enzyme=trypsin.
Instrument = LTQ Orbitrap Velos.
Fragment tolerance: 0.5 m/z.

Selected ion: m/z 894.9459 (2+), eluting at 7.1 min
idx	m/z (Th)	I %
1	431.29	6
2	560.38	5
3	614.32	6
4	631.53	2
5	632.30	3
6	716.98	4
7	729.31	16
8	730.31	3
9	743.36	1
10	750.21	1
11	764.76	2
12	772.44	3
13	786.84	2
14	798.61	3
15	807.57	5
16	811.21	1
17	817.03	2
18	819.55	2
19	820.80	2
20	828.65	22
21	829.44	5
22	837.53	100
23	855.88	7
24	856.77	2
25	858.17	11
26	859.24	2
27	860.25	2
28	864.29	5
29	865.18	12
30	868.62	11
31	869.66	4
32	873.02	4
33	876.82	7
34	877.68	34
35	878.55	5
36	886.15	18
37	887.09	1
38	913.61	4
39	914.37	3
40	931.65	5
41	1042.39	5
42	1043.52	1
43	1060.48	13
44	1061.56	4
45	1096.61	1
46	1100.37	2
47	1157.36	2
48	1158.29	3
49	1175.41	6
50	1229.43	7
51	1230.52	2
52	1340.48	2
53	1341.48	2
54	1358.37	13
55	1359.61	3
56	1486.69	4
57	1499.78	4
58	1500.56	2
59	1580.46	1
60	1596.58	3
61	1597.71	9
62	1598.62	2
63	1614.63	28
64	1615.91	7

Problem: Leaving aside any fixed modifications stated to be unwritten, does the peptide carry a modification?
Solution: The answer is no.

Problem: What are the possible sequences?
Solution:
#1 DLQTRDEQNEEKKR (0.99)

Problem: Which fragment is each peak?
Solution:
m/z 431.29: y3+
m/z 560.38: y4+
m/z 1060.48: y8+
m/z 1175.41: y9+
m/z 716.98: y11++
m/z 837.53: y13++
m/z 614.32: b5+
m/z 729.31: b6+
m/z 858.17: b7+
m/z 1100.37: b9+
m/z 1229.43: b10+
m/z 1358.37: b11+
m/z 1486.69: b12+
m/z 1614.63: b13+
m/z 1042.39: y8-H2O+
m/z 1157.36: y9-H2O+
m/z 828.65: y13-H2O++
m/z 1340.48: b11-H2O+
m/z 1596.58: b13-H2O+
m/z 1597.71: b13-NH3+
m/z 886.15: prec-H2O++
m/z 730.31: b6+ 13C
m/z 859.24: b7+ 13C
m/z 1061.56: y8+ 13C
m/z 1230.52: b10+ 13C
m/z 1598.62: b13-NH3+ 13C

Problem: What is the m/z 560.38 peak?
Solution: m/z 560.38 is y4+: the last 4 residues (EKKR), charge 1+.

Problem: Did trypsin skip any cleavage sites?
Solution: Total missed: 3 (after R5, K12 and K13).

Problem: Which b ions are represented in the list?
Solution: b5, b6, b7, b9, b10, b11, b12 and b13.